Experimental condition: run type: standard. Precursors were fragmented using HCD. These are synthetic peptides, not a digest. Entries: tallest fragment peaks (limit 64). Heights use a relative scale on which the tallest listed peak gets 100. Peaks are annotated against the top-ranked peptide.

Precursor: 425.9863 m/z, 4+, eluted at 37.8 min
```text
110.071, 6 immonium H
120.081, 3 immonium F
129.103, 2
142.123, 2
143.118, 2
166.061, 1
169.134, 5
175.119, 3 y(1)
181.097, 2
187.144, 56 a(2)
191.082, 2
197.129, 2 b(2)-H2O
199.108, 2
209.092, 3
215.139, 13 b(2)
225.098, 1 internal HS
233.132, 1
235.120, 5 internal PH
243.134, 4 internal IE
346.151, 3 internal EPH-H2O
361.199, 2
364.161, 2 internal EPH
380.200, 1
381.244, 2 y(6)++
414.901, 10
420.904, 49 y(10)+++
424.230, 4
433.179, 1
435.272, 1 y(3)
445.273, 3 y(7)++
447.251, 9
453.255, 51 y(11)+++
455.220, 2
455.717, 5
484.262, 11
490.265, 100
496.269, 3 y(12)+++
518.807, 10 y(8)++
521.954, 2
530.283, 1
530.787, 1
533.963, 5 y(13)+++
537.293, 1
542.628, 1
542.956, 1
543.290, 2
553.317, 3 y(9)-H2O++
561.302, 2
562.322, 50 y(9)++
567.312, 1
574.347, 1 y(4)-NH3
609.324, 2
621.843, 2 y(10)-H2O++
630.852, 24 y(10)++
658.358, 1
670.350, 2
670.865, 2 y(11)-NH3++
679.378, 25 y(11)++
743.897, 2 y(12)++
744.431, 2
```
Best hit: TIEPHSFQGLRFLR, 99%
Modifications: none; Elemental formula: C78H121N23O20; Calculated monoisotopic mass: 1699.9158 Da; Share of listed intensity explained: 64%; Neutral mass: 1699.916 Da